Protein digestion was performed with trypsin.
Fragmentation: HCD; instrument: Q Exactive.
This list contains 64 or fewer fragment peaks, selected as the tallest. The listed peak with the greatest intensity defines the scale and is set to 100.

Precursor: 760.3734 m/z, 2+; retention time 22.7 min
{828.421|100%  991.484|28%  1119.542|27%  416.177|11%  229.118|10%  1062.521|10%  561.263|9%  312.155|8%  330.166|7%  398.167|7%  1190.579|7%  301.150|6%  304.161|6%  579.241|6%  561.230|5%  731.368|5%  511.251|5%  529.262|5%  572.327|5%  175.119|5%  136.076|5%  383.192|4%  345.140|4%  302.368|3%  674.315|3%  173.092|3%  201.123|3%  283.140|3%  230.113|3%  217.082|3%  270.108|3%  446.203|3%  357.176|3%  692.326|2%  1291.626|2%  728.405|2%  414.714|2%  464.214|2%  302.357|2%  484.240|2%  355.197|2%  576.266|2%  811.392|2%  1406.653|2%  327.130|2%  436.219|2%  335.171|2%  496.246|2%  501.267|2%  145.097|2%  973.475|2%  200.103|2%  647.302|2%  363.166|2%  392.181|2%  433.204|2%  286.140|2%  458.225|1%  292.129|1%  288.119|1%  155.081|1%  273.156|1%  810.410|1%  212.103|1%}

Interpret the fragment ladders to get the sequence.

Charge 2+ and m/z 760.3734 put the neutral mass of the precursor at 1518.732 Da.

y ladder (C-terminus first), start = water + proton (19.018):
y1 175.119: +156.101 = R
y2 304.161: +129.042 = E
y3 433.204: +129.043 = E
y 561.263: +128.059 = maybe Q, or A + G; order not shown
y 731.368: +170.105 = maybe A + V, or G + L/I; order not shown
y 828.421: +97.053 = P
y 991.484: +163.063 = Y
y 1062.521: +71.037 = A
y 1119.542: +57.021 = G
y 1190.579: +71.037 = A
y 1291.626: +101.047 = T
y 1406.653: +115.027 = D
MH+ minus the last y ion: 113.09 = L/I

b fragments, read from the N-terminus, starting with one proton (1.007):
b2 229.118: +228.111 = maybe D + L/I, or E + V, or M + P; order not shown
b3 330.166: +101.048 = T
b 458.225: +128.059 = maybe Q, or A + G; order not shown
b 529.262: +71.037 = A
b 692.326: +163.064 = Y

That gives LDTAGAYP<gap 170.105><gap 128.059>EER; these steps do not settle the rest. Read L as L or I.

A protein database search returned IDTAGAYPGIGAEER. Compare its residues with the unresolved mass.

- GI: calculated 170.106, observed 170.105
- GA: calculated 128.059, observed 128.059
Calculated mass 1518.731 Da; observed 1518.732 Da.

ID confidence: high
Ion assignments:
m/z 136.076: imm Y
m/z 145.097: internal TA-28
m/z 155.081: internal PG
m/z 173.092: internal TA
m/z 175.119: y1
m/z 200.103: internal AGA
m/z 201.123: a2
m/z 212.103: internal TAG-18
m/z 217.082: internal DT
m/z 229.118: b2
m/z 230.113: internal TAG
m/z 270.108: internal DTA-18
m/z 288.119: internal DTA
m/z 292.129: internal GAY
m/z 301.150: internal TAGA
m/z 304.161: y2
m/z 312.155: b3-18
m/z 330.166: b3
m/z 345.140: internal DTAG
m/z 363.166: internal AGAY
m/z 383.192: b4-18
m/z 414.714: y8^2
m/z 416.177: y3-17
m/z 433.204: y3
m/z 458.225: b5
m/z 496.246: y9^2
m/z 501.267: a6
m/z 511.251: b6-18
m/z 529.262: b6
m/z 561.263: y5
m/z 674.315: b7-18
m/z 692.326: b7
m/z 731.368: y7
m/z 810.410: y8-18
m/z 811.392: y8-17
m/z 828.421: y8
m/z 973.475: y9-18
m/z 991.484: y9
m/z 1062.521: y10
m/z 1119.542: y11
m/z 1190.579: y12
m/z 1291.626: y13
m/z 1406.653: y14